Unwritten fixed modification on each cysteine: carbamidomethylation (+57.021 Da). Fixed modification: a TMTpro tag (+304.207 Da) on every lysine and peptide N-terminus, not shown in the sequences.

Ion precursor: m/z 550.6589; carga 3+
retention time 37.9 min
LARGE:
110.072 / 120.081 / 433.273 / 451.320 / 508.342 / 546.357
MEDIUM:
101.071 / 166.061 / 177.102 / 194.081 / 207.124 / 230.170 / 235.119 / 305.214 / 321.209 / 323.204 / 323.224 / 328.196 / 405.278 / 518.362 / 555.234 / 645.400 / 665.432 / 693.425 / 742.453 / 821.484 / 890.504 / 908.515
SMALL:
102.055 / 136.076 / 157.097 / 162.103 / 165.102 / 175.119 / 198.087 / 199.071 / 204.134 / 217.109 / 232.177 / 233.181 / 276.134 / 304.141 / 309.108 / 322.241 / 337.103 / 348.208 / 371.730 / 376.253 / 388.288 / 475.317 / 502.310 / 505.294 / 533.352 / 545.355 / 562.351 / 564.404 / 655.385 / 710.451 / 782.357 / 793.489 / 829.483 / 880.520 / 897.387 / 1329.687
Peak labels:
  451.32 y_1
  508.34 y_2
  645.40 y_3
  323.20 y_3++
  742.45 y_4
  371.73 y_4++
  829.48 y_5
  433.27 b_1
  546.36 b_2
  693.43 b_3
  821.48 b_4
  908.52 b_5
  890.50 b_5-H2O
  405.28 a_1
  518.36 a_2
  665.43 a_3
  793.49 a_4
  880.52 a_5
  207.12 internal-PH-CO
  235.12 internal-PH
  276.13 internal-FQ
  101.07 imm Q
  110.07 imm H
  120.08 imm F
  305.21 intact tag
ID: QLFQSPHGK
Confidence: near certain
Mods: only the fixed ones
Formula: C63[13C]14H122N16[15N]4O19
Theoretical neutral mass: 1648.9546 Da
Share of listed intensity explained: 69%
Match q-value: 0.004
Organism: Bos taurus
Order not fixed by the main ion series: none

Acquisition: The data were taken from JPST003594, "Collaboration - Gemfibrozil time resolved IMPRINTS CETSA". Sampled organism(s): Homo sapiens. Sample details: strain: PC3; fraction: 18. Proteins were cut into peptides with trypsin. Instrument and fragmentation method: Q Exactive, HCD.